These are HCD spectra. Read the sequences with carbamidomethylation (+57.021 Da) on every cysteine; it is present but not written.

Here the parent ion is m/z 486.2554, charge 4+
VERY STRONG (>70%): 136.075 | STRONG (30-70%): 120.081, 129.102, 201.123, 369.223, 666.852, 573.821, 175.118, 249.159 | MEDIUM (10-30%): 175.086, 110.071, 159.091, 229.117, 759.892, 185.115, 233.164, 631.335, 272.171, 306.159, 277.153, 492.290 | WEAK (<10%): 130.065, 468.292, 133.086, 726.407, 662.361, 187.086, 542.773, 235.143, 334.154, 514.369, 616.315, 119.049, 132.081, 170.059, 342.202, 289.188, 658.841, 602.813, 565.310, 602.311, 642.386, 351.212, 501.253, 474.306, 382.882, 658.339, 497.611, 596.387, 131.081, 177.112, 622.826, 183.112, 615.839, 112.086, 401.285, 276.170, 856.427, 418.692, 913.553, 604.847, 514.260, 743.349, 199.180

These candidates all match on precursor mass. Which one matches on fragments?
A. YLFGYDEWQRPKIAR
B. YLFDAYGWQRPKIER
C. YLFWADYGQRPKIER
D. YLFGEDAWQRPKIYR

C = YLFWADYGQRPKIER. How many b and y ions match? 3 for A, 5 for B, 9 for C and 6 for D.

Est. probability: 99%
Annotated peaks:
112.086  R-17 immonium
120.081  F immonium
136.075  Y immonium
159.091  W immonium
175.118  y1
249.159  a2
277.153  b2
306.159  int(FW-28)
334.154  int(FW)
382.882  y9^3
492.290  y8^2
565.310  y9-17^2
573.821  y9^2
622.826  y10-17^2
631.335  y10^2
642.386  y5
658.339  y11-17^2
658.841  y11-17^2 13C
666.852  y11^2
759.892  y12^2